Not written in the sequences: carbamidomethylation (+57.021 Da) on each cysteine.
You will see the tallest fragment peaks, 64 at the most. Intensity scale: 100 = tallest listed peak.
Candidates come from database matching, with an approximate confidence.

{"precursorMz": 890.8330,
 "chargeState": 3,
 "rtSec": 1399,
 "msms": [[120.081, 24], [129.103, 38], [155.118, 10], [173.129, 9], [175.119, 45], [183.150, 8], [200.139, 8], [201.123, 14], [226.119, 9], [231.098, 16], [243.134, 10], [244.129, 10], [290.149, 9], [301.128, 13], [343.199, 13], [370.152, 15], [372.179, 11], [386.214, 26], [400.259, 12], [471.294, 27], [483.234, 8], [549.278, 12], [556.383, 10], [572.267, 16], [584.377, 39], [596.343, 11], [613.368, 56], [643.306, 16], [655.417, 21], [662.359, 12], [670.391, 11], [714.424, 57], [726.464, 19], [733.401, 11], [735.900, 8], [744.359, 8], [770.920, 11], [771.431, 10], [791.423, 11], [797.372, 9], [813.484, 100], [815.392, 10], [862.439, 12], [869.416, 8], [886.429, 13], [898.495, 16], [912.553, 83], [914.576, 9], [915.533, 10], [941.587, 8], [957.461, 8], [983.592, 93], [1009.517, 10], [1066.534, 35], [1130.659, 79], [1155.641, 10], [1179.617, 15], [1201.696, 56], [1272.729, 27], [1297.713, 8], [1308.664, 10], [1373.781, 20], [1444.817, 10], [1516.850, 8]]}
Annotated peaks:
ion	m/z
imm. F	120.08
internal TV-28	173.13
y1	175.12
internal TV	201.12
internal DK	244.13
y2	290.15
internal TVAA	343.20
b4	400.26
b5	471.29
a6	556.38
b6	584.38
y5-17	596.34
y5	613.37
b7	655.42
b17^2	770.92
y7	813.48
b10	898.50
y8	912.55
y9	983.59
y10	1130.66
b12	1155.64
y11	1201.70
y12	1272.73
b14	1297.71
y13	1373.78
y14	1444.82
Candidates:
1. KTVAAIAAGDKEAATAAFAVVTPILDR, near certain, 99%
Backbone bonds with an ion: 17 of 26
Residues the ladder does not order: K1-A4, A8-D10, K11-E12, V21-T22, P23-L25

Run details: This sample is of Vibrio cholerae O1 biovar El Tor str. N16961 origin. Recorded for this sample: strain: N16961; material: membrane fraction; fraction: gel band 10. The peptides result from digestion with trypsin. Which instrument? Orbitrap Fusion Lumos.